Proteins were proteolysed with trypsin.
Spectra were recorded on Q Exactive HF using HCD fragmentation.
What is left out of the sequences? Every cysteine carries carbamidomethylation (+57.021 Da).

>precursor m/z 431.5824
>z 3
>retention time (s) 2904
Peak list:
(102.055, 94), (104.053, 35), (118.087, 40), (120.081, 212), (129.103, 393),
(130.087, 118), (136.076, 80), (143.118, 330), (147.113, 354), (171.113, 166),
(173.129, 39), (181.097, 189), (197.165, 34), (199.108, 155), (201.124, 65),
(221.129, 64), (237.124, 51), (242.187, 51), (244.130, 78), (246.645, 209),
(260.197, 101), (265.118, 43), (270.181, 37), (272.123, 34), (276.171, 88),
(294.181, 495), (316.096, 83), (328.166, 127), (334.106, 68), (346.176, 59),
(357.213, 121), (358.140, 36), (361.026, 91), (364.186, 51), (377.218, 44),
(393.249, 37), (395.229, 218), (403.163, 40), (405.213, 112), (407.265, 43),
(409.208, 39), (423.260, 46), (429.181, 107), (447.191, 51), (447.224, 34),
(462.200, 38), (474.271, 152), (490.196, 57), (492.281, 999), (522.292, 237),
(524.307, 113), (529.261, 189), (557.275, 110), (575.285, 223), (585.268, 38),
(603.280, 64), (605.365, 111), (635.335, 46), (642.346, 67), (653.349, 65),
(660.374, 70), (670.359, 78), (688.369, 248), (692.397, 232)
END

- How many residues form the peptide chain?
  11 amino acid residues.

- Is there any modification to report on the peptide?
  None to report.

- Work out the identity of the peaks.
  [(147.113, "y1"), (294.181, "y2"), (395.229, "y3"), (492.281, "y4"), (246.645, "y4²⁺"), (605.365, "y5"), (242.187, "b2"), (357.213, "b3"), (575.285, "b5"), (688.369, "b6"), (129.103, "y1-H2O"), (130.087, "y1-NH3"), (276.171, "y2-H2O"), (377.218, "y3-H2O"), (474.271, "y4-H2O"), (557.275, "b5-H2O"), (670.359, "b6-H2O"), (660.374, "a6"), (171.113, "int PT-CO"), (173.129, "int SI-CO"), (181.097, "int PT-H2O"), (199.108, "int PT"), (201.124, "int SI"), (244.130, "int KD"), (316.096, "int DMS-H2O"), (328.166, "int PTF-H2O"), (334.106, "int DMS"), (346.176, "int PTF"), (447.191, "int DMSI"), (462.200, "int KDMS"), (104.053, "Imm-M"), (120.081, "Imm-F")]

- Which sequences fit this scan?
    IKDMSIIPTFK 99%

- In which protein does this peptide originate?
  D-amino-acid oxidase-like (LOC116308633, A0A6P8JBA3, Actinia tenebrosa), residues 118 to 128.

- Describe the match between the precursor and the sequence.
  Since the calculated m/z is 431.5809, the error works out to +3.4 ppm.

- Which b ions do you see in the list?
  b2, b3, b5 and b6.